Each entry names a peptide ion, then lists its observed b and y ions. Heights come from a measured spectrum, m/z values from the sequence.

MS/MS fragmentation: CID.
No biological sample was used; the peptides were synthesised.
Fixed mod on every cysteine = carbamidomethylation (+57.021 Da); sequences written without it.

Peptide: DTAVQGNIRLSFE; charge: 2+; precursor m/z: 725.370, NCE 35
288.119 13 b3
295.129 30 y2
382.161 7 y3
387.187 26 b4
478.251 3 b9^2+
495.245 22 y4
515.246 10 b5
532.280 7 y9^2+
534.793 4 b10^2+
572.267 6 b6
578.309 14 b11^2+
581.814 23 y10^2+
617.333 22 y11^2+
651.346 100 y5
667.857 10 y12^2+
686.310 9 b7
764.430 20 y6
799.394 32 b8
878.473 13 y7
935.495 72 y8
955.496 43 b9
1063.553 67 y9
1068.580 28 b10
1155.612 44 b11
1162.621 7 y10
1233.659 2 y11
1302.680 4 b12

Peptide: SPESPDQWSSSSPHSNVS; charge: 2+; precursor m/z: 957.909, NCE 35
314.135 5 b3
401.167 8 b4
543.252 8 y5
613.246 10 b6
640.305 30 y6
709.303 5 y13^2+
727.337 15 y7
741.305 10 b7
755.316 6 b14^2+
757.829 14 y14^2+
798.832 6 b15^2+
801.345 19 y15^2+
814.369 11 y8
855.853 24 b16^2+
865.866 6 y16^2+
901.401 19 y9
905.387 100 b17^2+
914.393 8 y17^2+
927.384 20 b8
988.433 36 y10
1014.416 9 b9
1101.448 5 b10
1174.512 25 y11
1188.480 9 b11
1275.512 13 b12
1302.571 9 y12
1372.565 1 b13
1417.598 3 y13
1509.624 5 b14
1514.651 32 y14
1601.683 16 y15
1730.725 2 y16

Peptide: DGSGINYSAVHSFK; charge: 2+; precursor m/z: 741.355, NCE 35
294.181 4 y2
317.109 6 b4
381.213 18 y3
430.193 10 b5
518.272 36 y4
526.762 7 y9^2+
544.236 3 b6
583.304 8 y10^2+
594.768 2 b12^2+
611.814 33 y11^2+
617.341 17 y5
655.330 19 y12^2+
668.302 2 b13^2+
683.841 78 y13^2+
688.378 19 y6
707.299 11 b7
775.410 54 y7
794.332 2 b8
865.369 4 b9
938.473 41 y8
964.437 12 b10
1052.516 100 y9
1101.496 22 b11
1165.600 6 y10
1188.528 7 b12
1222.621 4 y11
1335.596 6 b13

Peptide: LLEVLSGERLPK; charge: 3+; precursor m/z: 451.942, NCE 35
227.175 14 b2
350.211 1 y6^2+
356.218 3 b3
393.727 4 y7^2+
499.803 16 y9^2+
513.351 1 y4
555.830 6 b10^2+
564.325 100 y10^2+
620.867 19 y11^2+

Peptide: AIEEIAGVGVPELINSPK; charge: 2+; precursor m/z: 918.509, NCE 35
443.214 2 b4
445.241 2 y4
556.298 3 b5
558.325 1 y5
627.335 8 b6
671.409 3 y6
684.356 8 b7
783.425 57 b8
826.449 4 y16^2+
840.446 24 b9
897.504 94 y8
939.515 34 b10
996.572 20 y9
1053.594 100 y10
1152.662 8 y11
1209.684 23 y12
1280.721 10 y13
1391.778 3 b14
1393.805 1 y14
1505.821 1 b15
1592.853 1 b16

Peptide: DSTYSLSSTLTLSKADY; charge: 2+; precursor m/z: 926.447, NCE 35
297.108 5 y2
368.145 3 y3
467.177 2 b4
496.240 15 y4
554.209 3 b5
583.272 30 y5
649.846 3 y12^2+
667.293 8 b6
696.356 16 y6
742.878 4 b14^2+
754.325 6 b7
774.893 5 y14^2+
778.396 14 b15^2+
797.404 32 y7
825.417 5 y15^2+
835.910 100 b16^2+
841.357 4 b8
868.933 2 y16^2+
910.488 8 y8
942.405 2 b9
1011.536 8 y9
1055.489 6 b10
1098.568 12 y10
1156.537 7 b11
1185.600 22 y11
1269.621 7 b12
1298.684 6 y12
1356.653 12 b13
1385.716 9 y13
1484.748 6 b14
1555.785 16 b15
1670.812 2 b16

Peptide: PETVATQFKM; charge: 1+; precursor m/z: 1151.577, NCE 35
328.150 1 b3
425.222 3 y3
427.219 5 b4
498.256 9 b5
553.280 8 y4
599.304 9 b6
654.328 28 y5
725.365 34 y6
727.362 35 b7
824.433 13 y7
874.430 62 b8
925.481 45 y8
1002.525 100 b9
1054.524 3 y9

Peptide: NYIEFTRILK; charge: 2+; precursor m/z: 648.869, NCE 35
260.197 13 y2
278.114 26 b2
373.281 17 y3
391.198 45 b3
453.774 11 y7^2+
462.732 18 b7^2+
510.316 63 y8^2+
519.274 6 b8^2+
520.240 9 b4
529.382 14 y4
575.816 4 b9^2+
591.848 27 y9^2+
630.430 31 y5
667.309 1 b5
777.498 57 y6
906.541 100 y7
924.457 16 b7
1019.625 57 y8
1037.542 36 b8
1150.625 39 b9